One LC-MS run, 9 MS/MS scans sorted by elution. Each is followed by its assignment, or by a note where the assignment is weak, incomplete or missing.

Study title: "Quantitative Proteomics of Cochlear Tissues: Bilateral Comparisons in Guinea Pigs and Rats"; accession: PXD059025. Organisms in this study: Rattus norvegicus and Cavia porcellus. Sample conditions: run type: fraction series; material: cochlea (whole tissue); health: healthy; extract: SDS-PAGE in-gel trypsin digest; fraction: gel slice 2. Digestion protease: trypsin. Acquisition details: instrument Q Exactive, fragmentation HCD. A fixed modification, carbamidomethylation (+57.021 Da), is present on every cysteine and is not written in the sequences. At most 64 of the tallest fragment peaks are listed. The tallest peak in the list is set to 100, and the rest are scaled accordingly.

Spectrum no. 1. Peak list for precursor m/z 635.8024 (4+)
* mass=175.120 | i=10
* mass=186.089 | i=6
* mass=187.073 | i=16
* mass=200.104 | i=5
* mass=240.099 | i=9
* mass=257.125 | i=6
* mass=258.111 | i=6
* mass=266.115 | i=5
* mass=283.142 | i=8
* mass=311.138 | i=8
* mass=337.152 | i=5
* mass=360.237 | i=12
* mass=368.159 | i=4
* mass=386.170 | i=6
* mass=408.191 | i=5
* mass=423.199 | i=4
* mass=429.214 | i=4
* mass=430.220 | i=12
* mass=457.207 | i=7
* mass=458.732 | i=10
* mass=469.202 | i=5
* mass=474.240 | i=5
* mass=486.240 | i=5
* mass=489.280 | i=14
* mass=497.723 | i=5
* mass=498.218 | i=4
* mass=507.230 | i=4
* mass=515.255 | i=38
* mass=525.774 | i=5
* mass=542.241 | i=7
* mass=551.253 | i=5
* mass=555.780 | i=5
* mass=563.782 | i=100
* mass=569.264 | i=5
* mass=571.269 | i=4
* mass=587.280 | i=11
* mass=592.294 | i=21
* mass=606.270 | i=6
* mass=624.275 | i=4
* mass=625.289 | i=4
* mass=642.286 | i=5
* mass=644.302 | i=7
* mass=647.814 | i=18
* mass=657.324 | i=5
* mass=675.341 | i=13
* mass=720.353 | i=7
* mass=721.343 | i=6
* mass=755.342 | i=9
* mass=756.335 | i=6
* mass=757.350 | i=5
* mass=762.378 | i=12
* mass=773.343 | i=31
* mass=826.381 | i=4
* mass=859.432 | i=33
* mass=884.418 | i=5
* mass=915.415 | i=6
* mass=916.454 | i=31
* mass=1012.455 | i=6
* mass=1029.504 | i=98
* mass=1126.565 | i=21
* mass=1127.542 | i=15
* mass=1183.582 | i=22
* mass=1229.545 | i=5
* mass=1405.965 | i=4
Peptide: GETGNKGEP[Oxidation]GSAGAQGPP[Oxidation]GPSGEEGKR [70%]; another sequence or form [30%]
Identified fragments:
175.120 y1
186.089 int. QG
187.073 b2
200.104 int. AQ
240.099 int. P[Oxidation]GS-H2O
257.125 int. GAQ
258.111 int. P[Oxidation]GS
283.142 int. QGP
360.237 y3
386.170 int. P[Oxidation]GSAG
429.214 int. NKGE
430.220 y8 2+
457.207 int. P[Oxidation]GSAGA
458.732 y9 2+
489.280 y4
515.255 y10 2+
542.241 b12-H2O 2+
551.253 b12 2+
563.782 y11 2+
569.264 b6-H2O
587.280 b6
592.294 y12 2+
606.270 b14-H2O 2+
644.302 b7
647.814 y13-NH3 2+
675.341 y6
720.353 y15 2+
755.342 b8-H2O
756.335 b17 2+
762.378 y7
773.343 b8
859.432 y8
884.418 y19 2+
916.454 y9
1012.455 b11-H2O
1029.504 y10
1126.565 y11
1183.582 y12
1229.545 b14

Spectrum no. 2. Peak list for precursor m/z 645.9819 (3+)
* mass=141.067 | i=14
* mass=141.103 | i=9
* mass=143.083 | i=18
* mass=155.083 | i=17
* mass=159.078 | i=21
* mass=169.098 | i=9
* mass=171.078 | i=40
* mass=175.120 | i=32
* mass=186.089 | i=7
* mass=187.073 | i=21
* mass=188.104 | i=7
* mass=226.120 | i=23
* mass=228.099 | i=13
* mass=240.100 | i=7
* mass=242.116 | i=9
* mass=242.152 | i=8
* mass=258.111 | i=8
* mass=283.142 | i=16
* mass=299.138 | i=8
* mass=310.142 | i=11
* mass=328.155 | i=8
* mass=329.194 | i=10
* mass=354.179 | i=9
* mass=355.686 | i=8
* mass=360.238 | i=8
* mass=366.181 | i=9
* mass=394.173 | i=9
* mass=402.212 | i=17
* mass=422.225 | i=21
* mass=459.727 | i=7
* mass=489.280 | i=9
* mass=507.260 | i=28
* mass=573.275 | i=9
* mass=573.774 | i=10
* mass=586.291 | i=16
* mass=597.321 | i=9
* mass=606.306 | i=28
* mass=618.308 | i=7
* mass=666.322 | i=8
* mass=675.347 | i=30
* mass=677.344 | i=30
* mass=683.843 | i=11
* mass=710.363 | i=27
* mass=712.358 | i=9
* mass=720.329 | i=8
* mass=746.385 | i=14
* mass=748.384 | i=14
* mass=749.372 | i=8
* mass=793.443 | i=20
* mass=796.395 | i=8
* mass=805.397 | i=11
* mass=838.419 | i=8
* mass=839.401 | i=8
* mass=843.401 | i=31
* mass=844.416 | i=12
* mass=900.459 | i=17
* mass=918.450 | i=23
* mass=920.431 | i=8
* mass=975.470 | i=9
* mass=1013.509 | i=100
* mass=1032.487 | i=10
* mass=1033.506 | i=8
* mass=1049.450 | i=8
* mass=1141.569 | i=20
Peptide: GETGPAGPQGAP[Oxidation]GPAGEEGKR [90%]
Molecular formula: C79H126N26O31
Order not fixed by the main ion series: G1-E2, T3-G4, P5-A6, P8-Q9, G10-A11, G16-E17, G19-K20
Identified fragments:
159.078 a2
175.120 y1
187.073 b2
226.120 int. GPA
240.100 int. AGE-H2O
242.116 int. GAP[Oxidation]
258.111 int. AGE
283.142 int. GPQ
299.138 int. GAP[Oxidation]G
354.179 int. AGPQ
360.238 y3
422.225 y8 2+
489.280 y4
507.260 y10 2+
675.347 y6
683.843 y14 2+
712.358 y15 2+
746.385 y7
796.395 y17 2+
900.459 y9
1013.509 y10
1141.569 y12

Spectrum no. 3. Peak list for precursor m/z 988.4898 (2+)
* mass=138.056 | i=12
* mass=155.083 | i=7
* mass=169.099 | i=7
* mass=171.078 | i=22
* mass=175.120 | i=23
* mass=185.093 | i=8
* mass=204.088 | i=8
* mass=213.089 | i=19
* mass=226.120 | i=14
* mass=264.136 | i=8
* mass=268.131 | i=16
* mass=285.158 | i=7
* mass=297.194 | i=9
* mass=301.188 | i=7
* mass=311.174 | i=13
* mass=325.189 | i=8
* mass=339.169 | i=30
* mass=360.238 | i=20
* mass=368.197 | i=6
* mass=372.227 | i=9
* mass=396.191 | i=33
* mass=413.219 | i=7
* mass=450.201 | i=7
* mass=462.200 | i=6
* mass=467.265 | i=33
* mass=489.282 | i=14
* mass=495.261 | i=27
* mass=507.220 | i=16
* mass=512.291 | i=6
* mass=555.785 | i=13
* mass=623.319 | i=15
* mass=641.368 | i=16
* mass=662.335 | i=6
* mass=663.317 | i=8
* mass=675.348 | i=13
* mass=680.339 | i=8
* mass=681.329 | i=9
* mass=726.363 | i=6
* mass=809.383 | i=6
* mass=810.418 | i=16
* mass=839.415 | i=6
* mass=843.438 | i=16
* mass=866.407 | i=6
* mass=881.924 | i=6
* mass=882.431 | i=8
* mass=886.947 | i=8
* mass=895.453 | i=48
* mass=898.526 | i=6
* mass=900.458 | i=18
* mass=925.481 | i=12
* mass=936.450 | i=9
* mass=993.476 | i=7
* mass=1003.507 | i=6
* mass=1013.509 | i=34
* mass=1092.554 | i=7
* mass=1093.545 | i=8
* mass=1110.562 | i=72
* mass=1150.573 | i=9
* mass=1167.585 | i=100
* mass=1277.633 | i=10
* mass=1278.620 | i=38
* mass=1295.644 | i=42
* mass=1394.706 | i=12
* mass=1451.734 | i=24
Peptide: GEP[Oxidation]GPAGVQGPP[Oxidation]GPAGEEGKR [70%]; another sequence or form [30%]
Identified fragments:
155.083 int. GP
169.099 int. PA
171.078 int. P[Oxidation]G
175.120 y1
226.120 int. GPA
268.131 int. P[Oxidation]GP
285.158 int. GVQ
325.189 int. PAGV
339.169 int. P[Oxidation]GPA
360.238 y3
396.191 int. QGPP[Oxidation]
489.282 y4
495.261 int. P[Oxidation]GPAGV
507.220 b6-H2O
555.785 y11 2+
663.317 b8-H2O
675.348 y6
681.329 b8
809.383 b9
810.418 y17 2+
843.438 y8
866.407 b10
886.947 y19-NH3 2+
895.453 y19 2+
900.458 y9
1013.509 y10
1092.554 y11-H2O
1093.545 y11-NH3
1110.562 y11
1167.585 y12
1277.633 y13-H2O
1278.620 y13-NH3
1295.644 y13
1394.706 y14
1451.734 y15

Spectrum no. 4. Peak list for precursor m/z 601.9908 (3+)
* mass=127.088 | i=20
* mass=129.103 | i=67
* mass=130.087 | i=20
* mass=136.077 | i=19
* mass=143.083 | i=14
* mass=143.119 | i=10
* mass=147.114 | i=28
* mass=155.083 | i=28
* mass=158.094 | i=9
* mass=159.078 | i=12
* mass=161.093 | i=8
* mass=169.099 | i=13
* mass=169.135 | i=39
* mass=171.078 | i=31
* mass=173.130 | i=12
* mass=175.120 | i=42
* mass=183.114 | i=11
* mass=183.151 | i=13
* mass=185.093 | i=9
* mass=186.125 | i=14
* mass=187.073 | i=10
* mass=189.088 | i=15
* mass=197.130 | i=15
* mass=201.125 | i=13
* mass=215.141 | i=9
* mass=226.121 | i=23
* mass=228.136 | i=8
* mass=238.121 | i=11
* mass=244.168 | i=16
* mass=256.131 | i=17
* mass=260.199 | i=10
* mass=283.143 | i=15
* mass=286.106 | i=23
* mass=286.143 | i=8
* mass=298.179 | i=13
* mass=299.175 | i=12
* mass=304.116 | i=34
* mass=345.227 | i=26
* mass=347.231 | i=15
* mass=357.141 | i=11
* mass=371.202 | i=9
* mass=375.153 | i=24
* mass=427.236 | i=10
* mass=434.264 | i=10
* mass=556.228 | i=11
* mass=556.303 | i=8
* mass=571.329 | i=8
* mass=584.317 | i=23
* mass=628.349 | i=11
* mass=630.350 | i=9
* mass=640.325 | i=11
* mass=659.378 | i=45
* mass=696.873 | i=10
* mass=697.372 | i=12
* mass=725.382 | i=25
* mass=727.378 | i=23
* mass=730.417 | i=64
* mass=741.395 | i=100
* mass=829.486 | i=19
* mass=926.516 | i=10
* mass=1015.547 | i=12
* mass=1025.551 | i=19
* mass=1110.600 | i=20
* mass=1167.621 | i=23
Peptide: TGPVGPQGPSGKP[Oxidation]GPEGLR [90%]
Molecular formula: C77H126N24O26
Order not fixed by the main ion series: T1-G2, P6-Q7, P9-S10, G11-K12, P15-E16, G17-L18
Identified fragments:
158.094 y1-NH3
159.078 b2
175.120 y1
228.136 a3
238.121 b3-H2O
256.131 b3
283.143 int. GPQ
299.175 int. GKP[Oxidation]
345.227 y3
371.202 y7 2+
571.329 y5
584.317 y12 2+
628.349 y6
696.873 y14 2+
697.372 y14 2+ iso1
725.382 y15 2+
741.395 y7
926.516 y9
1110.600 y11
1167.621 y12

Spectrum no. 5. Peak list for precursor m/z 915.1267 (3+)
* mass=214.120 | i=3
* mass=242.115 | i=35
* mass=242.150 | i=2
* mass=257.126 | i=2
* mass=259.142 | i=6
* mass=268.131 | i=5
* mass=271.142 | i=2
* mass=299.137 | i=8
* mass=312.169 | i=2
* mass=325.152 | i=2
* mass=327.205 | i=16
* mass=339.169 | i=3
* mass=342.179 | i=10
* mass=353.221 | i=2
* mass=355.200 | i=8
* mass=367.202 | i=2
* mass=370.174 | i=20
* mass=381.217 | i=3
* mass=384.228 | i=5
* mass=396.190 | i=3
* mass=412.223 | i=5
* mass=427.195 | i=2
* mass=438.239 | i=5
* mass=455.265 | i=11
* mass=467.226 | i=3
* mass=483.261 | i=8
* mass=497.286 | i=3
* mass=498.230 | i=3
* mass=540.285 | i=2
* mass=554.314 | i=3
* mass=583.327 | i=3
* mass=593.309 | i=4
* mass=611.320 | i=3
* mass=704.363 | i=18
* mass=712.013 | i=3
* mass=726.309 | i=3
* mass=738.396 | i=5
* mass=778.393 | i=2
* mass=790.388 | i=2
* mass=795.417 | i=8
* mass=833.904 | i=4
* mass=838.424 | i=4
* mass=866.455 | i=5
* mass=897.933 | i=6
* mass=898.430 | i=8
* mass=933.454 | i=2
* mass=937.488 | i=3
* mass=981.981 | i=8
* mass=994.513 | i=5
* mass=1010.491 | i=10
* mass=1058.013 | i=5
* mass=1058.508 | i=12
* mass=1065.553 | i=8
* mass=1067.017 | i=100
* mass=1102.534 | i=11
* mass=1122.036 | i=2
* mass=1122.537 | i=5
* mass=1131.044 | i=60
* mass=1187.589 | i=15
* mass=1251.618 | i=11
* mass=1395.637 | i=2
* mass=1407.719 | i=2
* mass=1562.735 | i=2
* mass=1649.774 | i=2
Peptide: GAP[Oxidation]GAIGAP[Oxidation]GPAGASGDRGEAGAAGPSGPAGPR [70%]; another sequence or form [30%]
Identified fragments:
214.120 a3
242.115 b3
242.150 int. GAI
257.126 int. GAAG
268.131 int. P[Oxidation]GP
271.142 a4
299.137 b4
312.169 y3-NH3
339.169 int. AP[Oxidation]GP
342.179 a5
355.200 int. P[Oxidation]GAI
370.174 b5
396.190 int. P[Oxidation]GPAG
412.223 int. P[Oxidation]GAIG
455.265 a6
467.226 int. P[Oxidation]GPAGA
483.261 b6
497.286 y5
540.285 b7
554.314 y6
583.327 a8
593.309 b8-H2O
611.320 b8
704.363 y16 2+
738.396 y8
778.393 y9-NH3
790.388 y18 2+
795.417 y9
833.904 y19 2+
866.455 y10
897.933 y21 2+
898.430 y21 2+ iso1
933.454 y22 2+
937.488 y11
981.981 y23 2+
994.513 y12
1010.491 y24 2+
1058.013 y25-H2O 2+
1058.508 y25-NH3 2+
1065.553 y13
1067.017 y25 2+
1102.534 y26 2+
1122.036 y27-H2O 2+
1122.537 y27-NH3 2+
1131.044 y27 2+
1187.589 y28 2+
1251.618 y15
1407.719 y16
1562.735 y18-NH3
1649.774 y19-NH3

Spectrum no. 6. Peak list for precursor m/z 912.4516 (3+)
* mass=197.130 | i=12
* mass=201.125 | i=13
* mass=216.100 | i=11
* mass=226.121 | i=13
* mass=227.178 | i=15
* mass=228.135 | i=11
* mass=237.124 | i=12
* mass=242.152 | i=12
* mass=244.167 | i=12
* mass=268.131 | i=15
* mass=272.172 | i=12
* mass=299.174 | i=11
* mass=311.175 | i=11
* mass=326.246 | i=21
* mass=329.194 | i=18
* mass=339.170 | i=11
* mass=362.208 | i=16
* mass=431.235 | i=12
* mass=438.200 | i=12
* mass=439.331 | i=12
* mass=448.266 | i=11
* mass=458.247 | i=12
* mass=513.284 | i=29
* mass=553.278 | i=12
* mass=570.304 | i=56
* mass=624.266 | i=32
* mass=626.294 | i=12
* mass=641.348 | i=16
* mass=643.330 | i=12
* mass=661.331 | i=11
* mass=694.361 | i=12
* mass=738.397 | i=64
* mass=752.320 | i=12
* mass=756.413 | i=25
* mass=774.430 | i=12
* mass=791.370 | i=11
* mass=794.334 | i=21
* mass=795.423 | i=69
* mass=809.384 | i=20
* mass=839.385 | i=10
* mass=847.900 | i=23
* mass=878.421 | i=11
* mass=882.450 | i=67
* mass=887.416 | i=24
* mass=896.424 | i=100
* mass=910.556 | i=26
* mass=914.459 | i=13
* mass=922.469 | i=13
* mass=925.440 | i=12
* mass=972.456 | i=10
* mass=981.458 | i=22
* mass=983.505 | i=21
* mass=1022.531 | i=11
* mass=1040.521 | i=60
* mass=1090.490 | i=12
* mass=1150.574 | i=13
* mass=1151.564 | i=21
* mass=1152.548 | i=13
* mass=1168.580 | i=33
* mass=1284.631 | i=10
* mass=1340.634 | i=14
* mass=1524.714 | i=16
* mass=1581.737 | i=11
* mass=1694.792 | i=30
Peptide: GFTGLQGLP[Oxidation]GPP[Oxidation]GPSGDQGTSGPAGPSGPR [75%]; another sequence or form [25%]
Identified fragments:
226.121 int. GPA
242.152 int. LQ
268.131 int. P[Oxidation]GP
272.172 y2
299.174 int. GLQ
329.194 y3
339.170 int. PSGP
438.200 int. P[Oxidation]GPP[Oxidation]G
458.247 b5-H2O
513.284 y5
553.278 y6-NH3
570.304 y6
641.348 y7
643.330 b7-H2O
661.331 b7
738.397 y8
756.413 b8-H2O
774.430 b8
791.370 y18 2+
795.423 y9
839.385 y19-NH3 2+
847.900 y19 2+
882.450 y10
887.416 y20-H2O 2+
896.424 y20 2+
972.456 y22-H2O 2+
981.458 y22 2+
983.505 y11
1040.521 y12
1150.574 y13-H2O
1151.564 y13-NH3
1168.580 y13
1340.634 y15
1524.714 y17
1581.737 y18
1694.792 y19

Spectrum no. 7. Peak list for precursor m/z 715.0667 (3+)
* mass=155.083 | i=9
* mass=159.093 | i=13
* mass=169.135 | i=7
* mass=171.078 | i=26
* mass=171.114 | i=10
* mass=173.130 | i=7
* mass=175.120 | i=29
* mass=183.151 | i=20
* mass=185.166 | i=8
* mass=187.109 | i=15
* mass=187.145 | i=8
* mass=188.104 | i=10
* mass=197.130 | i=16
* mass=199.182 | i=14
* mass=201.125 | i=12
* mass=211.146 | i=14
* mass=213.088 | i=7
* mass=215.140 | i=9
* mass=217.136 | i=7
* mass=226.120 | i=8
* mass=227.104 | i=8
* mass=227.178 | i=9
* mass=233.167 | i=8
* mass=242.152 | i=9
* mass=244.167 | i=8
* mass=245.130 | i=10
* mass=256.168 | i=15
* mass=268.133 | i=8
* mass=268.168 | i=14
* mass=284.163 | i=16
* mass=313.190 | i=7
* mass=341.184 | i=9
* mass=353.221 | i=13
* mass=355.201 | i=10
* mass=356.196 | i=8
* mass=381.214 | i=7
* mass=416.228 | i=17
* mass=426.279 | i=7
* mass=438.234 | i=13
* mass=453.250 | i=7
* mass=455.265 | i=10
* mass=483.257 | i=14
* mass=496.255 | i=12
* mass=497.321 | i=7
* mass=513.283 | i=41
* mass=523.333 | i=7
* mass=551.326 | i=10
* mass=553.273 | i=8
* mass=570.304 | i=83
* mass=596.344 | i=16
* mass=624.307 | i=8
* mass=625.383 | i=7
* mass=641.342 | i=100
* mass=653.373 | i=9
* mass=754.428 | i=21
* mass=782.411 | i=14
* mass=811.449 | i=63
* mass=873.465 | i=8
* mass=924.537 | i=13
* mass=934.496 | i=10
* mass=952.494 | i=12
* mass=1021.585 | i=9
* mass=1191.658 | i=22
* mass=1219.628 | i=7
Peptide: GLP[Oxidation]GIAGALGEP[Oxidation]GPLGIAGPP[Oxidation]GAR [65%]; another sequence or form [35%]
Identified fragments:
155.083 int. GP
171.078 int. P[Oxidation]G
171.114 b2
175.120 y1
183.151 int. PL-CO
211.146 int. PL
226.120 int. AGP
242.152 int. GIA
256.168 a3
268.133 int. P[Oxidation]GP
268.168 int. GPL
284.163 b3
313.190 a4
341.184 b4
355.201 int. P[Oxidation]GIA
381.214 int. P[Oxidation]GPL
416.228 y4
483.257 int. P[Oxidation]GIAGA
496.255 y5-NH3
513.283 y5
551.326 int. P[Oxidation]GPLGI
553.273 y6-NH3
570.304 y6
641.342 y7
653.373 b8
754.428 y8
811.449 y9
924.537 y10
1021.585 y11
1191.658 y13

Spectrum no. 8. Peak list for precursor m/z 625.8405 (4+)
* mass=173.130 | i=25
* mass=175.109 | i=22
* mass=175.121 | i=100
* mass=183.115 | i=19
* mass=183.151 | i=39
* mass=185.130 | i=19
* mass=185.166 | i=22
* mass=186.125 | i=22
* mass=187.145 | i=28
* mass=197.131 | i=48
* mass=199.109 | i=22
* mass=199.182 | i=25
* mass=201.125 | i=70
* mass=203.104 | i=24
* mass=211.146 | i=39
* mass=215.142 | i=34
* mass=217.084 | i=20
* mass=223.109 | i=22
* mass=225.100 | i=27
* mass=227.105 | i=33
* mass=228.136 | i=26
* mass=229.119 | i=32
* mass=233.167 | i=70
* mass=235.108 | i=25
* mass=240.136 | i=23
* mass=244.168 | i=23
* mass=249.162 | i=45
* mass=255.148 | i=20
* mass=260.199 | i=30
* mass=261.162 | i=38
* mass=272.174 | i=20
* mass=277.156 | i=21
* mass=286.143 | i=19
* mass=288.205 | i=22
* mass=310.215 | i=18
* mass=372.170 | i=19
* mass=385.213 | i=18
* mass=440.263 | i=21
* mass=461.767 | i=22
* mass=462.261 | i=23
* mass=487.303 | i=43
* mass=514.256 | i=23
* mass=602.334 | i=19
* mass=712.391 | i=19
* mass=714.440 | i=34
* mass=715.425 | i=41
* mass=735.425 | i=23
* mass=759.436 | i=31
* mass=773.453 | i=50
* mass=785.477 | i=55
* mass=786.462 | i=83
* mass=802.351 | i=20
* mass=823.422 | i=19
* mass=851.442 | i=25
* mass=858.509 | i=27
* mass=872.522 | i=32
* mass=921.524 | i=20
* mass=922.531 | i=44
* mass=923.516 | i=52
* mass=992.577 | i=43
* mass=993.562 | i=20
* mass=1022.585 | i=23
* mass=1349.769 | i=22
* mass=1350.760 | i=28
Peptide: TTYLNSFSHVGTGIVHAIN[Deamidated]NVVR [90%]
Molecular formula: C111H174N32O34
Protein's organism: Rattus norvegicus
Order not fixed by the main ion series: L4-V10, G11-I14, N20-V22
Identified fragments:
175.109 a2
175.121 y1
203.104 b2
372.170 int. FSH
385.213 y7-NH3 2+
462.261 y8 2+
487.303 y4
602.334 y5
712.391 y20 3+
715.425 y6
786.462 y7
923.516 y8
1022.585 y9
1350.760 y13

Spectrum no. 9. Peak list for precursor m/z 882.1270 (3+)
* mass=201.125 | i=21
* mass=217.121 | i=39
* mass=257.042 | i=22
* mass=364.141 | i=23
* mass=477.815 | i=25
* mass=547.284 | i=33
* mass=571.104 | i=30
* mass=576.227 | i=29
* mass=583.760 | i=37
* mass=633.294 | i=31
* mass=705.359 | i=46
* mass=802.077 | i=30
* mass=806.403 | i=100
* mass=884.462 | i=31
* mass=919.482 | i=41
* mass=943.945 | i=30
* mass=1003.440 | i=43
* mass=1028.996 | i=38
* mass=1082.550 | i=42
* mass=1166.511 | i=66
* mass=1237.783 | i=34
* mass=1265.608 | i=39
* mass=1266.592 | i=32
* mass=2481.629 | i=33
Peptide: APSAEVEM[Oxidation]TAYVLLAYLTSASSRPT [60%]; AP[Oxidation]SAEVEMTAYVLLAYLTSASSRPT [25%]
These differ only in where the modification sits.
Identified fragments (best match):
217.121 y2
547.284 y5
705.359 y7
806.403 y8
919.482 y9
1003.440 b10
1082.550 y10
1166.511 b11